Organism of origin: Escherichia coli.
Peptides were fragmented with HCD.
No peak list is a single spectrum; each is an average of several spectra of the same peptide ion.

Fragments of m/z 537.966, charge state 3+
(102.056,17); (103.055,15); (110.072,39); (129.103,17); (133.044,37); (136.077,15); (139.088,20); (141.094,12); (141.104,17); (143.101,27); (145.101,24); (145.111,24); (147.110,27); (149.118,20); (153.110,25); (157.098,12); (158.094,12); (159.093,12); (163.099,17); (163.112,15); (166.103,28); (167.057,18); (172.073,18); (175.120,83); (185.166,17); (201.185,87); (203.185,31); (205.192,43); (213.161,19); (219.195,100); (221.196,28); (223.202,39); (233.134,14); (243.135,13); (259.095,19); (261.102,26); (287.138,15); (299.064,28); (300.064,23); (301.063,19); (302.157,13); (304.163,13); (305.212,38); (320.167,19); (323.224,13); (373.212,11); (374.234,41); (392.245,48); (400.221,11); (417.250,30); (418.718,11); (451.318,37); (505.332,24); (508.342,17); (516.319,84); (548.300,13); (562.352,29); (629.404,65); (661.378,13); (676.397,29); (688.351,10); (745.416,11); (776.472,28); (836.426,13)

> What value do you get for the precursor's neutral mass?
Subtract 1.00728 from the m/z and multiply the result by 3: 1610.876 Da.

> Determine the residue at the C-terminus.
Arginine, symbol R.

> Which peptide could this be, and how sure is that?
{"[iTRAQ8plex]-SLGNC[Carbamidomethyl]FIVLER": "very strong, 99%"}

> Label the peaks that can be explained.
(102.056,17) [E immonium]; (103.055,15) [unknown]; (110.072,39) [unknown]; (129.103,17) [unknown]; (133.044,37) [C(cam) immonium]; (136.077,15) [unknown]; (139.088,20) [unknown]; (141.094,12) [unknown]; (141.104,17) [unknown]; (143.101,27) [unknown]; (145.101,24) [unknown]; (145.111,24) [unknown]; (147.110,27) [unknown]; (149.118,20) [unknown]; (153.110,25) [unknown]; (157.098,12) [unknown]; (158.094,12) [y1-NH3]; (159.093,12) [unknown]; (163.099,17) [unknown]; (163.112,15) [unknown]; (166.103,28) [unknown]; (167.057,18) [unknown]; (172.073,18) [unknown]; (175.120,83) [y1]; (185.166,17) [unknown]; (201.185,87) [unknown]; (203.185,31) [unknown]; (205.192,43) [unknown]; (213.161,19) [unknown]; (219.195,100) [unknown]; (221.196,28) [unknown]; (223.202,39) [unknown]; (233.134,14) [unknown]; (243.135,13) [unknown]; (259.095,19) [unknown]; (261.102,26) [unknown]; (287.138,15) [y2-NH3]; (299.064,28) [unknown]; (300.064,23) [unknown]; (301.063,19) [unknown]; (302.157,13) [unknown]; (304.163,13) [y2]; (305.212,38) [tag ion]; (320.167,19) [unknown]; (323.224,13) [unknown]; (373.212,11) [unknown]; (374.234,41) [unknown]; (392.245,48) [b1]; (400.221,11) [y3-NH3]; (417.250,30) [y3]; (418.718,11) [unknown]; (451.318,37) [unknown]; (505.332,24) [b2]; (508.342,17) [unknown]; (516.319,84) [y4]; (548.300,13) [unknown]; (562.352,29) [b3]; (629.404,65) [y5]; (661.378,13) [unknown]; (676.397,29) [b4]; (688.351,10) [unknown]; (745.416,11) [unknown]; (776.472,28) [y6]; (836.426,13) [b5]

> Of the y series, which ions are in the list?
y1, y2, y3, y4, y5 and y6.

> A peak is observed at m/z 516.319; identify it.
For m/z 516.319, the assignment is y4: the last 4 residues (VLER), charge 1+.

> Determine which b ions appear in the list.
b1, b2, b3, b4 and b5.

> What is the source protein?
Molybdopterin molybdenumtransferase (moeA, P12281), residues 378 to 388.